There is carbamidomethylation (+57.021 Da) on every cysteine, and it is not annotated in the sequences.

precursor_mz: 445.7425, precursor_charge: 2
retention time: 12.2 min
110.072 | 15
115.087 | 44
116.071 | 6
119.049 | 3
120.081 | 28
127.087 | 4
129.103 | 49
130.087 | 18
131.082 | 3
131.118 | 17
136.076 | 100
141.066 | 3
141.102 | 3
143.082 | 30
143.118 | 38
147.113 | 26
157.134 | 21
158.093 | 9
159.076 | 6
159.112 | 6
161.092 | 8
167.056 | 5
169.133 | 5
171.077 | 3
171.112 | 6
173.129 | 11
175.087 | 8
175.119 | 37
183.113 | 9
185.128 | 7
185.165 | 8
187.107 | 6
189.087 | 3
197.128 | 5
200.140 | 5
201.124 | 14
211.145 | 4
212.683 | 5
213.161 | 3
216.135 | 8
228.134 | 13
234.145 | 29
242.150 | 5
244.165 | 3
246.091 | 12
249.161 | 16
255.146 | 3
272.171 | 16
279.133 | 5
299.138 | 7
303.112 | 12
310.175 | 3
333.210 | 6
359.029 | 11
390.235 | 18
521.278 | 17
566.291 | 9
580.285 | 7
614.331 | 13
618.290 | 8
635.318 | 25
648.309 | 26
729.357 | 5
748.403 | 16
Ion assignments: {"y1": 147.11, "y2": 234.15, "y3": 333.21, "y4": 390.24, "y5": 521.28, "y6": 635.32, "y7": 748.40, "b2": 143.08, "y1-H2O": 129.10, "y1-NH3": 130.09, "y2-H2O": 216.14, "y4-NH3 2+": 187.11, "y6-NH3": 618.29, "a2": 115.09, "internal NMG": 303.11}
Rank 1: AALNMGVSK
Probability: 99%
Not ruled out: none in contention
Calculated mass: 889.4691 Da | Explained intensity: 36% | Neutral mass: 889.470 Da | Residues whose order the peaks leave open: none

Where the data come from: The protease here was trypsin. Measurements were performed with Q Exactive as the instrument.